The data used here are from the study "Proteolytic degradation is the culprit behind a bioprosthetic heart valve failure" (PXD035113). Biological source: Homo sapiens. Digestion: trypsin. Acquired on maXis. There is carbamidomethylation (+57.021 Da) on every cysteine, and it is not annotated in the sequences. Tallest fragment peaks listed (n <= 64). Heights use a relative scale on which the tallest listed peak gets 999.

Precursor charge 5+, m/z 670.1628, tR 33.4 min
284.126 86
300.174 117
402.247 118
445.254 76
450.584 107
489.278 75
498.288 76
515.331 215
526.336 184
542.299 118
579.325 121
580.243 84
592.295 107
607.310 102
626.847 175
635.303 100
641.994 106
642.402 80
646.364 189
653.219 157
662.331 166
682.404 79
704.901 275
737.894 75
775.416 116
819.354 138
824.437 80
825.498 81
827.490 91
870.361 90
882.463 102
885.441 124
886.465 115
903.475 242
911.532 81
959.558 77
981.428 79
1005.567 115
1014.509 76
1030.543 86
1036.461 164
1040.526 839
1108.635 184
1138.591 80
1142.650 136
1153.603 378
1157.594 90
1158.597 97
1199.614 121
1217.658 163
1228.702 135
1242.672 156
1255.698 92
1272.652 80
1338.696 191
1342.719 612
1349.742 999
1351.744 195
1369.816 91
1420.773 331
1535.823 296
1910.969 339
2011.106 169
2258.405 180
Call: WLILEKQKPDGVFQEDAPVIHQEMIGGLR, 90%
PTMs: none; Monoisotopic mass: 3345.7544 Da; Share of listed intensity explained: 41%; Bonds covered: 14 of 28; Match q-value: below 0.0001; Source protein: Complement C3 (C3, P01024); Neutral mass: 3345.778 Da; Residues the ladder does not order: W1-L2, E5-Q7, K8-E15, G26-R29
Peaks accounted for:
mz,ion
284.126,internal-DAP
300.174,b2
402.247,y4
450.584,y12(3+)
515.331,y5
526.336,b4
626.847,y11(2+)
646.364,y6
775.416,y7
903.475,y8
911.532,b7
1040.526,y9
1153.603,y10
1349.742,y12
1420.773,y13
1535.823,y14